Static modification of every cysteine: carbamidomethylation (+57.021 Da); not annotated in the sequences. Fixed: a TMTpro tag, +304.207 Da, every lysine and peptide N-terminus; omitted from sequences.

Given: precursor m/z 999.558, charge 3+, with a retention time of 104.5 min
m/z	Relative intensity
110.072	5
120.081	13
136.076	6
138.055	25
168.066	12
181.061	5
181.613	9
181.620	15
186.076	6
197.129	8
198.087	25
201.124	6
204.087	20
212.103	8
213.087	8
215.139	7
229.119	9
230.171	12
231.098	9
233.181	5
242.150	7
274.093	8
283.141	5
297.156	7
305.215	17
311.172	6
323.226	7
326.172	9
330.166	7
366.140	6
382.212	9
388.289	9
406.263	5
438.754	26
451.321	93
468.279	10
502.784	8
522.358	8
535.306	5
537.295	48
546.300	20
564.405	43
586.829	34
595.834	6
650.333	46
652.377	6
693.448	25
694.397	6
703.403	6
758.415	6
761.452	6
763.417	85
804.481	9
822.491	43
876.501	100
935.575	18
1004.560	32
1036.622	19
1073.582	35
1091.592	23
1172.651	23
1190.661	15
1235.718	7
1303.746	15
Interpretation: TEDLIQSVLTEVEAQTIEELK (99%)
Chemical formula: C119[13C]14H224N26[15N]4O46 | Matched intensity: 63% | Backbone bonds with an ion: 16 of 20 | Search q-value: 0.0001 | Stretches of unproven order: T10-E13, A14-Q15
Annotated peaks: {"197.129": "internal LT-18", "201.124": "internal DL-28", "213.087": "internal TE-18", "215.139": "internal LT", "229.119": "internal DL", "231.098": "internal TE", "242.150": "internal IQ", "305.215": "tag ion", "330.166": "internal TEV", "406.263": "b1", "451.321": "y1", "535.306": "b2", "564.405": "y2", "650.333": "b3", "693.448": "y3", "763.417": "b4", "804.481": "y4-18", "822.491": "y4", "876.501": "b5", "935.575": "y5", "1004.560": "b6", "1036.622": "y6", "1073.582": "b7-18", "1091.592": "b7", "1172.651": "b8-18", "1190.661": "b8", "1235.718": "y8", "1303.746": "b9"}

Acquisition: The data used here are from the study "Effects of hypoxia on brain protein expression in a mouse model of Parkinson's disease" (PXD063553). In terms of species, the sample is from Mus musculus. Sample conditions: strain: C57BL/6J; material: substantia nigra; extract: phosphopeptide enrichment (Fe-NTA); method: TMTpro multiplex, Orbitrap LC-MS/MS; mixed conditions: alpha-synuclein monomer or preformed fibril injection, normoxia (21% oxygen) or hypoxia (11% oxygen). Proteins were cut into peptides with trypsin. Spectra were acquired by HCD fragmentation.